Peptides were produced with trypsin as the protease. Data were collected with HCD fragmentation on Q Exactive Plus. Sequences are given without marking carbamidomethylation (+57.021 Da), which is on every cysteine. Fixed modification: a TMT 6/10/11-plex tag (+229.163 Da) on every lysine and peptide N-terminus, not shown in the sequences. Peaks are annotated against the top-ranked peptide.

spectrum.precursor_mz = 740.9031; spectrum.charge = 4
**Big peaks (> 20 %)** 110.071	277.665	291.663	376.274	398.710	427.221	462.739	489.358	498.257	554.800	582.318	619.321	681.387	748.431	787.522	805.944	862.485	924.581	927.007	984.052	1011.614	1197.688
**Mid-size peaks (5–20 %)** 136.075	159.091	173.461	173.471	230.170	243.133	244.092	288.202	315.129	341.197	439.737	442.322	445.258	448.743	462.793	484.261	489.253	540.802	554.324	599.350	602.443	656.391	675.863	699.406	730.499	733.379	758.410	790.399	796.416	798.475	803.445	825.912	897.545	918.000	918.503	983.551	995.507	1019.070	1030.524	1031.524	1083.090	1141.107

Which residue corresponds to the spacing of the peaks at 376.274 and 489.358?
The match is leucine or isoleucine (L/I): gap 113.084, residue mass 113.084.

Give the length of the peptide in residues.
Residues: 25.

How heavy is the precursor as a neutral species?
It comes to 2959.583 Da, via (m/z − 1.00728) × 4.

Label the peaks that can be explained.
376.274 is y(1) | 489.358 is y(2) | 602.443 is y(3) | 730.499 is y(4) | 787.522 is y(5) | 924.581 is y(6) | 462.793 is y(6) 2+ | 1011.614 is y(7) | 1197.688 is y(8) | 599.350 is y(8) 2+ | 748.431 is y(12) 2+ | 805.944 is y(13) 2+ | 862.485 is y(14) 2+ | 927.007 is y(15) 2+ | 983.551 is y(16) 2+ | 1019.070 is y(17) 2+ | 1083.090 is y(19) 2+ | 445.258 is b(3) | 582.318 is b(4) | 291.663 is b(4) 2+ | 681.387 is b(5) | 341.197 is b(5) 2+ | 796.416 is b(6) | 398.710 is b(6) 2+ | 427.221 is b(7) 2+ | 462.739 is b(8) 2+ | 995.507 is b(9) | 498.257 is b(9) 2+ | 554.800 is b(10) 2+ | 619.321 is b(11) 2+ | 675.863 is b(12) 2+ | 733.379 is b(13) 2+ | 790.399 is b(15) 2+ | 825.912 is b(16) 2+ | 918.000 is y(15)-H2O 2+ | 489.253 is b(9)-H2O 2+ | 554.324 is a(4) | 243.133 is internal-IE | 244.092 is internal-N(+0.98)GA | 315.129 is internal-N(+0.98)GAA | 110.071 is imm H | 159.091 is imm W | 230.170 is intact tag | 918.503 is y(15)-H2O 2+ isotope | 984.052 is y(16) 2+ isotope

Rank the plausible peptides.
AGSHVN(+0.98)GAAIEIDGGALWSHGQLLK - high

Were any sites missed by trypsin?
No.

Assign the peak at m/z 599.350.
m/z 599.350 = y(8) 2+; the last 8 residues (WSHGQLLK), charge 2+.

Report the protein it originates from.
Reductase-like protein (CTHT_0068090, G0SGZ3, Chaetomium thermophilum), residues 257 to 281.